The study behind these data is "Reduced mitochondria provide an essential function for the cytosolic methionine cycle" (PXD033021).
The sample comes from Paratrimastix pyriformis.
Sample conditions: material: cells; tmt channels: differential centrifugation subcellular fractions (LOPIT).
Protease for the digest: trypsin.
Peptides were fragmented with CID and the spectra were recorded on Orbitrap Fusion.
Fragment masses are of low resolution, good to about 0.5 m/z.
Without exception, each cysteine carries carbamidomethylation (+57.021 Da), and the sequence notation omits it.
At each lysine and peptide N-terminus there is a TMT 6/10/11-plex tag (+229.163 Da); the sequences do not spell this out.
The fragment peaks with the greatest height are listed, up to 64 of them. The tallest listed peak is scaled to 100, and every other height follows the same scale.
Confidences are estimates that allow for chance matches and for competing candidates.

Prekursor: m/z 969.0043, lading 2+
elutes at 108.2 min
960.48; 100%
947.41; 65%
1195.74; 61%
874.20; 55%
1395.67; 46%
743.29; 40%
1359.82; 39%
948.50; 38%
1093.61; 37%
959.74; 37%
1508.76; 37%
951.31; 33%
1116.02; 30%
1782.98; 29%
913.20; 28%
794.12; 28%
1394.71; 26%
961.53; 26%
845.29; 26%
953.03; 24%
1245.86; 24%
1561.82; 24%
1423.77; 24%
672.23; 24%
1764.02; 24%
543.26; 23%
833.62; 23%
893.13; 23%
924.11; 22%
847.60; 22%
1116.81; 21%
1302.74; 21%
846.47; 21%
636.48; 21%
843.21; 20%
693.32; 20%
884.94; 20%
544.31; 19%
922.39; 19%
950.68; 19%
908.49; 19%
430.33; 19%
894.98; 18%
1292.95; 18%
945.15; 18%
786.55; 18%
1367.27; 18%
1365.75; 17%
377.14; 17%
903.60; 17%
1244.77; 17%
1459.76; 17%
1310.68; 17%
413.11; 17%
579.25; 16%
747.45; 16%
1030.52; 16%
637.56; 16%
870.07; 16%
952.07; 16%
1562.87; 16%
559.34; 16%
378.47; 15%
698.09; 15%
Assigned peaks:
y4+ 430.33
y5+ 543.26
y6+ 672.23
y11+ 1244.77
y14+ 1459.76
b1+ 377.14
b3+ 579.25
b4+ 636.48
b5+ 693.32
b7+ 950.68
b11+ 1394.71
a7+ 922.39
p-H2O++ 960.48
Suggested sequence: FTTGGPCTTLELPASR
Conf.: 0.99
Mods: only the fixed ones; Calculated mass: 1935.9927 Da; Intensity explained: 21%; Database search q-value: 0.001; Source protein: Methyltransferase type 12 (PAPYR_4946, A0ABQ8UIU3); Measured neutral mass: 1935.994 Da; Residues whose order the peaks leave open: P6-C7, T8-L10, P13-R16